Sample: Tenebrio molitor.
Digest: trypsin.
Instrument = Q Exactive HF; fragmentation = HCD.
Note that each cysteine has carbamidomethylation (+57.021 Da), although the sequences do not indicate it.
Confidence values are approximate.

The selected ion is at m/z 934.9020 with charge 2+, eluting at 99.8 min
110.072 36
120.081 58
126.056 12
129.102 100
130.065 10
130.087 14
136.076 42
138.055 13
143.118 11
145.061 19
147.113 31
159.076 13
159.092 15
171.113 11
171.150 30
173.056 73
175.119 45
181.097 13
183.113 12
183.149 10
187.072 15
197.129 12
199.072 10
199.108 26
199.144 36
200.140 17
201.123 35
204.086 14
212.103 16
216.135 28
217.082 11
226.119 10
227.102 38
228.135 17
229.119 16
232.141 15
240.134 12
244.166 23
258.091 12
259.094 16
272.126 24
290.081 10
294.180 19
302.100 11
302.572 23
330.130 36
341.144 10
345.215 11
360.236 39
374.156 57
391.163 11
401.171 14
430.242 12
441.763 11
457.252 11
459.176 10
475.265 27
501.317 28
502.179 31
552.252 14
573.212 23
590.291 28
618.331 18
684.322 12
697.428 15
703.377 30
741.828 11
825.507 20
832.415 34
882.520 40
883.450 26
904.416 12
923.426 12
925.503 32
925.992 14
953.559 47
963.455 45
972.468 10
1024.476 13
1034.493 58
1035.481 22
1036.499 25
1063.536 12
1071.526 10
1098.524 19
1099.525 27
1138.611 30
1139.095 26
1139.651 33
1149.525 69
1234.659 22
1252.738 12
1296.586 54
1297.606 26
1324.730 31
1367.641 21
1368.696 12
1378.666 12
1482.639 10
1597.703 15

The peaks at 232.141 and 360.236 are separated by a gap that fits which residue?
For a gap of 128.095, the match is lysine (K), with residue mass 128.095.

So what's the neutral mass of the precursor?
Evaluating 2 × (m/z − 1.00728) gives 1867.789 Da.

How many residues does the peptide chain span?
16 residues in total.

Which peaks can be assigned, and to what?
120.081	F immonium
145.061	a1+
173.056	b1+
175.119	y1+
232.141	y2+
272.126	b2+
302.100	int. DDA
330.130	int. VDD
360.236	y3+
401.171	int. VDDA
457.252	y4-H2O+
475.265	y4+
502.179	b4+
573.212	b5+
590.291	y5+
684.322	y12++
703.377	y6+
741.828	y13++
832.415	y7+
963.455	y8+
1034.493	y9+
1149.525	y10+
1296.586	y11+
1367.641	y12+
1482.639	y13+
1597.703	y14+

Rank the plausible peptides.
(+43.01)-EVDDAFDAMEIDDKGR
Chance of being right: 90%

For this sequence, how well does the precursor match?
The theoretical value, m/z 934.9020, yields a relative error of 0.0 ppm.

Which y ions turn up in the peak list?
y1, y2, y3, y4, y5, y6, y7, y8, y9, y10, y11, y12, y13 and y14.